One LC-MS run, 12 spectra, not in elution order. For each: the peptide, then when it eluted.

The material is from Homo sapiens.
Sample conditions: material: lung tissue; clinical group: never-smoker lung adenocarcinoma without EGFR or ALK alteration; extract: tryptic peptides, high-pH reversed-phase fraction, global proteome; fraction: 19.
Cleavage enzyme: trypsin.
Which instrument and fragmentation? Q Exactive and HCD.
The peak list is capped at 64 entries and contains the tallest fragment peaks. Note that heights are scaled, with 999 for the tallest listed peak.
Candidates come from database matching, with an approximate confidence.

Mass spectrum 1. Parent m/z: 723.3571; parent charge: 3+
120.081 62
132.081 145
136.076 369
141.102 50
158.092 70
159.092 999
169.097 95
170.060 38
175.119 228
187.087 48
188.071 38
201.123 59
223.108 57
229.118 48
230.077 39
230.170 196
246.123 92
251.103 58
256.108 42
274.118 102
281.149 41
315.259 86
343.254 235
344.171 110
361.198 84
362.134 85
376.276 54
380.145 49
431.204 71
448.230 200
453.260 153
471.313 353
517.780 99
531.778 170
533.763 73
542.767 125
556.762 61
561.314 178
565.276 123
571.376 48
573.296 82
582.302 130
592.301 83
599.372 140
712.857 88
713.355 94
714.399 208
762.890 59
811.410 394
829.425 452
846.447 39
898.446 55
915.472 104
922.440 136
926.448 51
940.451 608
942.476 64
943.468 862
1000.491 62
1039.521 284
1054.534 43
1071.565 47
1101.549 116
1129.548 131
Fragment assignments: 175.119: y1+, 361.198: y2+, 448.230: y3+, 561.314: y4+, 811.410: y6+, 940.451: y7+, 1039.521: y8+, 343.254: b1+, 471.313: b2+, 599.372: b3+, 714.399: b4+, 829.425: b5+, 943.468: b6+, 1129.548: b7+, 158.092: y1-NH3+, 344.171: y2-NH3+, 431.204: y3-NH3+, 922.440: y7-H2O+, 926.448: b6-NH3+, 315.259: a1+, 571.376: a3+, 915.472: a6+, 1101.549: a7+, 201.123: int. LS, 223.108: int. SY-CO, 229.118: int. VE, 230.077: int. DN, 246.123: int. SW-CO, 251.103: int. SY, 256.108: int. SW-H2O, 274.118: int. SW, 362.134: int. ESY-H2O, 380.145: int. ESY, 136.076: immonium Y, 159.092: immonium W, 230.170: whole tag
Top hit: [TMT6plex]-LQQDDNWVESYLSWR
Assignment confidence: confident
Not ruled out: -
Retention time: 174.2 min

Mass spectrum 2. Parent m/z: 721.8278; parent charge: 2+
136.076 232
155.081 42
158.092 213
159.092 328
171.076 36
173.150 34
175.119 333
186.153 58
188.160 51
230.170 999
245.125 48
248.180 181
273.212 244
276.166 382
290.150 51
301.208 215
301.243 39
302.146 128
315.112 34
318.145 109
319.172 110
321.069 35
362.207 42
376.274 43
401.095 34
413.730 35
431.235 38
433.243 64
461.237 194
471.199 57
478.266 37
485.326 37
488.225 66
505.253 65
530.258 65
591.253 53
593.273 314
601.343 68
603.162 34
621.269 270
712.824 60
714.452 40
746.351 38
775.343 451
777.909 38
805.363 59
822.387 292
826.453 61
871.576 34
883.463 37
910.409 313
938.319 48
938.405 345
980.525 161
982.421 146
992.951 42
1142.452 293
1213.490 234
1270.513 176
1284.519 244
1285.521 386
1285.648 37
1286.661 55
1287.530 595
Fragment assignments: 175.119: y1+, 319.172: y3+, 505.253: y4+, 822.387: y7+, 982.421: y8+, 1142.452: y9+, 301.208: b1+, 461.237: b2+, 621.269: b3+, 775.343: b5+, 938.405: b6+, 158.092: y1-NH3+, 245.125: y2-NH3+, 302.146: y3-NH3+, 488.225: y4-NH3+, 805.363: y7-NH3+, 273.212: a1+, 433.243: a2+, 593.273: a3+, 910.409: a6+, 712.824: parent-H2O++, 155.081: int. PG, 315.112: int. C[Carbamidomethyl]PG, 318.145: int. PGY, 321.069: int. C[Carbamidomethyl]C[Carbamidomethyl], 136.076: immonium Y, 159.092: immonium W, 230.170: whole tag
Top hit: [TMT6plex]-AC[Carbamidomethyl]C[Carbamidomethyl]PGYWGSR
Assignment confidence: confident
Not ruled out: -
Retention time: 112.5 min

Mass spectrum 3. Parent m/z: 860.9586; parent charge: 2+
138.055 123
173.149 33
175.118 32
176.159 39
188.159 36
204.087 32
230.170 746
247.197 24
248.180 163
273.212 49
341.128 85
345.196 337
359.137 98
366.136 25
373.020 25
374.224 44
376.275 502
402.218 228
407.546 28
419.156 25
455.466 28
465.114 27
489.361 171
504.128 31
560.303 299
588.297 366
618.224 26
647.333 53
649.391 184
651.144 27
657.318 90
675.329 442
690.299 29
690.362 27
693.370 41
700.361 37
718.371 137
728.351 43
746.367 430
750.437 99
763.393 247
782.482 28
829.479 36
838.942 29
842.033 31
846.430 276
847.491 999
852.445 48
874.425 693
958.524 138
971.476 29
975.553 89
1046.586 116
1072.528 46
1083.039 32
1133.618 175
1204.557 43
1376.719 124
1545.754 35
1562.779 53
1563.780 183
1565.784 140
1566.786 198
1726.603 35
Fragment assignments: 376.275: y1+, 489.361: y2+, 649.391: y3+, 750.437: y4+, 847.491: y5+, 975.553: y6+, 1046.586: y7+, 1133.618: y8+, 1376.719: y10+, 345.196: b1+, 402.218: b2+, 588.297: b3+, 675.329: b4+, 746.367: b5+, 874.425: b6+, 971.476: b7+, 1072.528: b8+, 829.479: y5-H2O+, 958.524: y6-NH3+, 657.318: b4-H2O+, 728.351: b5-H2O+, 374.224: a2+, 560.303: a3+, 647.333: a4+, 718.371: a5+, 846.430: a6+, 852.445: parent-NH3++, 341.128: int. PTC[Carbamidomethyl]-H2O, 359.137: int. PTC[Carbamidomethyl], 230.170: whole tag
Top hit: [TMT6plex]-DGWSAQPTC[Carbamidomethyl]IK[TMT6plex]
Assignment confidence: confident
Not ruled out: -
Retention time: 131.2 min

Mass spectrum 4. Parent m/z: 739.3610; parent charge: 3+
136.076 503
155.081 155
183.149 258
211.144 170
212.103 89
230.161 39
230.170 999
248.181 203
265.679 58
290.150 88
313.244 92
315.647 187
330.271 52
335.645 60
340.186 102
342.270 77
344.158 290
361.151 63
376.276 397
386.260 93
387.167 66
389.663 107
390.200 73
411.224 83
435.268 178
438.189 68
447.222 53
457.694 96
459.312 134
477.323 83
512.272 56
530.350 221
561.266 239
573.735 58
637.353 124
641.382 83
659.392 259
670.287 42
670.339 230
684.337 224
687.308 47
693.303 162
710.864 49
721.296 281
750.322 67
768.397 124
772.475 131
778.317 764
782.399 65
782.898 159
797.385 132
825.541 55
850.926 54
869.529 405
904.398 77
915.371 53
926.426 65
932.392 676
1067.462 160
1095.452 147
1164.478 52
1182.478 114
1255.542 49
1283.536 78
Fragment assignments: 376.276: y1+, 390.200: b1+, 447.222: b2+, 561.266: b3+, 721.296: b4+, 778.317: b5+, 932.392: b7+, 1095.452: b8+, 1182.478: b9+, 1283.536: b10+, 459.312: y2-CH4SO+, 530.350: y3-CH4SO+, 659.392: y4-CH4SO+, 772.475: y5-CH4SO+, 869.529: y6-CH4SO+, 710.864: y11-H2O++, 915.371: b7-NH3+, 1164.478: b9-H2O+, 693.303: a4+, 750.322: a5+, 904.398: a7+, 1067.462: a8+, 1255.542: a10+, 212.103: int. GPG, 340.186: int. PLE, 411.224: int. PLEA, 136.076: immonium Y, 230.170: whole tag
Top hit: [TMT6plex]-C[Carbamidomethyl]GNC[Carbamidomethyl]GPGYSTPLEAM[Oxidation]K[TMT6plex]
Assignment confidence: probable
Not ruled out: -
Retention time: 106.7 min

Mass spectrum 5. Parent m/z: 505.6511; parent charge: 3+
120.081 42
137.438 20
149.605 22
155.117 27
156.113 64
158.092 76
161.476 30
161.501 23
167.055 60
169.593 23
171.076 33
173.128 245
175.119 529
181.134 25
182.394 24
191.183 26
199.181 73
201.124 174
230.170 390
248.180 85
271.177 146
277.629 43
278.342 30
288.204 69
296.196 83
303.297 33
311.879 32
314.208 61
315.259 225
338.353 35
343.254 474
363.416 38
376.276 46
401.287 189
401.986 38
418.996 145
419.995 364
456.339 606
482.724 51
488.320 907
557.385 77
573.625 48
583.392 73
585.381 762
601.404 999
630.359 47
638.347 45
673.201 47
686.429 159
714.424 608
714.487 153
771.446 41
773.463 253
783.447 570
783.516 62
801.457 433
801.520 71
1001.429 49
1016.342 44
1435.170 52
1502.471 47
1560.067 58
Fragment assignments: 175.119: y1+, 288.204: y2+, 401.287: y3+, 488.320: y4+, 601.404: y5+, 714.487: y6+, 801.520: y7+, 343.254: b1+, 456.339: b2+, 585.381: b3+, 714.424: b4+, 801.457: b5+, 158.092: y1-NH3+, 271.177: y2-NH3+, 583.392: y5-H2O+, 783.516: y7-H2O+, 783.447: b5-H2O+, 315.259: a1+, 557.385: a3+, 686.429: a4+, 773.463: a5+, 173.128: int. SL-CO, 201.124: int. SL, 296.196: int. SLL-H2O, 314.208: int. SLL, 230.170: whole tag
Top hit: [TMT6plex]-LLEESLLSLIR
Assignment confidence: confident
Not ruled out: -
Retention time: 180.2 min

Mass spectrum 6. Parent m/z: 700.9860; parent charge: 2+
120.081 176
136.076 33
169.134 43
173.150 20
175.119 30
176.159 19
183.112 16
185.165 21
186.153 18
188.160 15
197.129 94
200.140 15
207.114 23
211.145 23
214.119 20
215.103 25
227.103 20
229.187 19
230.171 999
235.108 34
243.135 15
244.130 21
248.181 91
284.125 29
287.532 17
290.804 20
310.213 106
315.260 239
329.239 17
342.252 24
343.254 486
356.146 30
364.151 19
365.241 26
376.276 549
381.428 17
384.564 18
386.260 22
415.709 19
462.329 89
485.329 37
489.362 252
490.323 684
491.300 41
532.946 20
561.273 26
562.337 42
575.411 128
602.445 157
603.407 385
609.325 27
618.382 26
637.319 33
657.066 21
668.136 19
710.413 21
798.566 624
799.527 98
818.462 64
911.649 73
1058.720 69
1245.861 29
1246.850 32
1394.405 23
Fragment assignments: 376.276: y1+, 489.362: y2+, 602.445: y3+, 798.566: y5+, 911.649: y6+, 1058.720: y7+, 343.254: b1+, 490.323: b2+, 603.407: b3+, 799.527: b5+, 315.260: a1+, 462.329: a2+, 575.411: a3+, 169.134: int. PV-CO, 197.129: int. PV, 211.145: int. LP, 310.213: int. LPV, 120.081: immonium F, 230.171: whole tag
Top hit: [TMT6plex]-LFLPVILK[TMT6plex]
Assignment confidence: confident
Not ruled out: -
Retention time: 177.3 min

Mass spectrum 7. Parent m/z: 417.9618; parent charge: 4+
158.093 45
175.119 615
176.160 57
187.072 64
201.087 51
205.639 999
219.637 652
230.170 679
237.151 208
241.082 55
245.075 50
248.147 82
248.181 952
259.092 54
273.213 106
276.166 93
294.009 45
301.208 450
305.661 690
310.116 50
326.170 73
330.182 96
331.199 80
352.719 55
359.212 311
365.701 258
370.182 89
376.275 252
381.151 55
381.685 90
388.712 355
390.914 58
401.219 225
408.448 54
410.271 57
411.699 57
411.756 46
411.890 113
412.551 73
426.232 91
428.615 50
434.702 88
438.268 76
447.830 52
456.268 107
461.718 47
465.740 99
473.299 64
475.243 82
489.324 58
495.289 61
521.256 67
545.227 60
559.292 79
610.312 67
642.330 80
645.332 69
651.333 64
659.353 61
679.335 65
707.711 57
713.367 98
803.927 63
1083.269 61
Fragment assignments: 175.119: y1+, 473.299: y4+, 237.151: y4++, 659.353: y6+, 330.182: y6++, 365.701: y7++, 401.219: y8++, 465.740: y9++, 301.208: b1+, 438.268: b2+, 219.637: b2++, 495.289: b3+, 248.147: b3++, 610.312: b4+, 305.661: b4++, 370.182: b5++, 434.702: b6++, 158.093: y1-NH3+, 456.268: y4-NH3+, 642.330: y6-NH3+, 713.367: y7-NH3+, 521.256: y10-H2O++, 273.213: a1+, 410.271: a2+, 187.072: int. GE, 201.087: int. EA, 241.082: int. EE-H2O, 245.075: int. DE, 259.092: int. EE, 310.116: int. HGD, 230.170: whole tag
Top hit: [TMT6plex]-AHGDEEAAGEAARR
Assignment confidence: confident
Not ruled out: -
Retention time: 60.0 min

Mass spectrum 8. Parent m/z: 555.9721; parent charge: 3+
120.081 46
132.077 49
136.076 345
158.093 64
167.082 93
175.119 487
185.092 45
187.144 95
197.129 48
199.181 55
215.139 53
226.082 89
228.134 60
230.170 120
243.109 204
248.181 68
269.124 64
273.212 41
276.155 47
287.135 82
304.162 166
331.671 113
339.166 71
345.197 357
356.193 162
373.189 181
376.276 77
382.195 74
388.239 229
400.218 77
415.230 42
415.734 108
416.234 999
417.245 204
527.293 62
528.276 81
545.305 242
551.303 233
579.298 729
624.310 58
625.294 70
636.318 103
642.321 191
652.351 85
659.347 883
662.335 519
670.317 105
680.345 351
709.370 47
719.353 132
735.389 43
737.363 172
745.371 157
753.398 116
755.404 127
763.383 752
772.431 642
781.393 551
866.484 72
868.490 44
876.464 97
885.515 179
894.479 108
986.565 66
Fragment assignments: 175.119: y1+, 304.162: y2+, 417.245: y3+, 545.305: y4+, 659.347: y5+, 772.431: y6+, 885.515: y7+, 986.565: y8+, 345.197: b1+, 416.234: b2+, 579.298: b3+, 680.345: b4+, 781.393: b5+, 894.479: b6+, 158.093: y1-NH3+, 287.135: y2-NH3+, 400.218: y3-NH3+, 527.293: y4-H2O+, 528.276: y4-NH3+, 642.321: y5-NH3+, 755.404: y6-NH3+, 868.490: y7-NH3+, 652.351: y11-H2O++, 662.335: b4-H2O+, 763.383: b5-H2O+, 876.464: b6-H2O+, 388.239: a2+, 551.303: a3+, 753.398: a5+, 866.484: a6+, 187.144: int. TL-CO, 197.129: int. TL-H2O, 215.139: int. TL, 228.134: int. LN, 243.109: int. NQ, 356.193: int. LNQ, 136.076: immonium Y, 230.170: whole tag
Top hit: [TMT6plex]-DAYTTLLNQLER
Assignment confidence: confident
Not ruled out: -
Retention time: 165.4 min

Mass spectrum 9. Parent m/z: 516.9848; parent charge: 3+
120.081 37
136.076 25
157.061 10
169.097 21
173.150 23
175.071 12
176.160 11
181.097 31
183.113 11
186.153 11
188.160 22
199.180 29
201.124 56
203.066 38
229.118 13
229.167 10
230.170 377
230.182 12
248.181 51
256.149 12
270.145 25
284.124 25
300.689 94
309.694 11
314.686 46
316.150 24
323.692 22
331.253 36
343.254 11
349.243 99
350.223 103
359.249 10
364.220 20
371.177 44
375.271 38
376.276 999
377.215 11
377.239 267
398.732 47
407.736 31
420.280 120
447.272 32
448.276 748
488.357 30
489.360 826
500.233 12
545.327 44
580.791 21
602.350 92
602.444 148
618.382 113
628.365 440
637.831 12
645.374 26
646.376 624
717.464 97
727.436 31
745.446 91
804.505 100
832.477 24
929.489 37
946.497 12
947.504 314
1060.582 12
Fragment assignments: 376.276: y1+, 489.360: y2+, 602.444: y3+, 717.464: y4+, 804.505: y5+, 377.239: b1+, 448.276: b2+, 545.327: b3+, 646.376: b4+, 745.446: b5+, 832.477: b6+, 947.504: b7+, 1060.582: b8+, 359.249: y1-NH3+, 628.365: b4-H2O+, 727.436: b5-H2O+, 929.489: b7-H2O+, 349.243: a1+, 420.280: a2+, 618.382: a4+, 169.097: int. AP, 175.071: int. SD-CO, 183.113: int. TV-H2O, 201.124: int. TV, 203.066: int. SD, 229.118: int. DL, 270.145: int. APT, 316.150: int. SDL, 500.233: int. PTVSD, 120.081: immonium F, 230.170: whole tag
Top hit: [TMT6plex]-FAPTVSDLLK[TMT6plex]
Assignment confidence: confident
Not ruled out: -
Retention time: 164.6 min

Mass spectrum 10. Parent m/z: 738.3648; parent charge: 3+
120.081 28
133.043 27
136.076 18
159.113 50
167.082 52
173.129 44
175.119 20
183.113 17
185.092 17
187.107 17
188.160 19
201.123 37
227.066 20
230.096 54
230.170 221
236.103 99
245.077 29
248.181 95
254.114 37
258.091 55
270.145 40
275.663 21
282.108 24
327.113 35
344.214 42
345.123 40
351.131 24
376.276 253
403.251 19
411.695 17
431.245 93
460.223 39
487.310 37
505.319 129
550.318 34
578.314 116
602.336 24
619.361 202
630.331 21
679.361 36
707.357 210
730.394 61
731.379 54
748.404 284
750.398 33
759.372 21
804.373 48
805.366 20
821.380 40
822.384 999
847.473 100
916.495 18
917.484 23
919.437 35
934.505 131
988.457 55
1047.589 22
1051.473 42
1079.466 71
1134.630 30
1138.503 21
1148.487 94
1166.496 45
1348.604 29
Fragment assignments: 376.276: y1+, 505.319: y2+, 619.361: y3+, 748.404: y4+, 847.473: y5+, 934.505: y6+, 1047.589: y7+, 1134.630: y8+, 344.214: b1+, 431.245: b2+, 578.314: b3+, 707.357: b4+, 822.384: b5+, 919.437: b6+, 1079.466: b7+, 1166.496: b8+, 487.310: y2-H2O+, 602.336: y3-NH3+, 730.394: y4-H2O+, 731.379: y4-NH3+, 916.495: y6-H2O+, 917.484: y6-NH3+, 804.373: b5-H2O+, 1148.487: b8-H2O+, 1348.604: b10-H2O+, 403.251: a2+, 550.318: a3+, 679.361: a4+, 1051.473: a7+, 1138.503: a8+, 159.113: int. SV-CO, 173.129: int. SL-CO, 183.113: int. SL-H2O, 187.107: int. SV, 201.123: int. SL, 227.066: int. ED-H2O, 230.096: int. PC[Carbamidomethyl]-CO, 245.077: int. ED, 258.091: int. PC[Carbamidomethyl], 327.113: int. PC[Carbamidomethyl]S-H2O, 345.123: int. PC[Carbamidomethyl]S, 120.081: immonium F, 133.043: immonium C(cam), 230.170: whole tag
Top hit: [TMT6plex]-NSFEDPC[Carbamidomethyl]SLSVENEK[TMT6plex]
Assignment confidence: confident
Not ruled out: -
Retention time: 139.7 min

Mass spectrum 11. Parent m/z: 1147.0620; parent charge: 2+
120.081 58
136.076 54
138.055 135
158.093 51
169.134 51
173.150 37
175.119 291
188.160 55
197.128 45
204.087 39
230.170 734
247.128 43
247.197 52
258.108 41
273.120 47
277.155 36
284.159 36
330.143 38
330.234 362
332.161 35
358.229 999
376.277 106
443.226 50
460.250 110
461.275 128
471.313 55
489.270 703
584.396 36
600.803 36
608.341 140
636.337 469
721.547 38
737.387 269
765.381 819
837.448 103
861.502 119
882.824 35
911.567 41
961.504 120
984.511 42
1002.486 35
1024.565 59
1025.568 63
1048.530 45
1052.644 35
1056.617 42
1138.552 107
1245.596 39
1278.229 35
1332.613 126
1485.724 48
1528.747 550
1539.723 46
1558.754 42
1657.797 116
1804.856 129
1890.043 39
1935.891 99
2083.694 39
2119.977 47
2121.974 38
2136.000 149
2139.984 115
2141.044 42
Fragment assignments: 175.119: y1+, 460.250: y4+, 837.448: y7+, 984.511: y8+, 1245.596: y10+, 1332.613: y11+, 1528.747: y13+, 1657.797: y14+, 1804.856: y15+, 1935.891: y16+, 358.229: b1+, 489.270: b2+, 636.337: b3+, 765.381: b4+, 961.504: b6+, 1048.530: b7+, 158.093: y1-NH3+, 273.120: y2-NH3+, 330.143: y3-NH3+, 443.226: y4-NH3+, 1539.723: b11-H2O+, 330.234: a1+, 461.275: a2+, 608.341: a3+, 737.387: a4+, 1138.552: parent-NH3++, 169.134: int. PV-CO, 197.128: int. PV, 277.155: int. YL, 284.159: int. PVS, 120.081: immonium F, 136.076: immonium Y, 230.170: whole tag
Top hit: [TMT6plex]-QMFEPVSC[Carbamidomethyl]TFTYLLGDR
Assignment confidence: confident
Not ruled out: -
Retention time: 177.9 min

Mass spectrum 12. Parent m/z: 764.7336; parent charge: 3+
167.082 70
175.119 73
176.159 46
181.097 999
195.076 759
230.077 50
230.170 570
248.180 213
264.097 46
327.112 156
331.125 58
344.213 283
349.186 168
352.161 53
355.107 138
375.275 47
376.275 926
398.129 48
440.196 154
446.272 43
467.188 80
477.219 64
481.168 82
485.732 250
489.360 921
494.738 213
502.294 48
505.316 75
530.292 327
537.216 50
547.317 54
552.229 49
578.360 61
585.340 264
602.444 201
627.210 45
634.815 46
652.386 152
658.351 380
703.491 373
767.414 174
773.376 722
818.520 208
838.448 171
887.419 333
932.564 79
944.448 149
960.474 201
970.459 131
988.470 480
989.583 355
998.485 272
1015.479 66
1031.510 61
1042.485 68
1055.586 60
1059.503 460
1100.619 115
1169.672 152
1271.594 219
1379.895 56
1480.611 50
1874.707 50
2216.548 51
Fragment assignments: 376.275: y1+, 489.360: y2+, 602.444: y3+, 703.491: y4+, 818.520: y5+, 932.564: y6+, 989.583: y7+, 344.213: b1+, 530.292: b2+, 658.351: b3+, 773.376: b4+, 887.419: b5+, 988.470: b6+, 1059.503: b7+, 1169.672: y9-CH4SO+, 970.459: b6-H2O+, 1042.485: b7-NH3+, 502.294: a2+, 960.474: a6+, 1031.510: a7+, 230.077: int. DN, 331.125: int. DNT, 230.170: whole tag
Top hit: [TMT6plex]-NWQDNTAPM[Oxidation]GNDTILK[TMT6plex]
Assignment confidence: probable
Not ruled out: -
Retention time: 123.5 min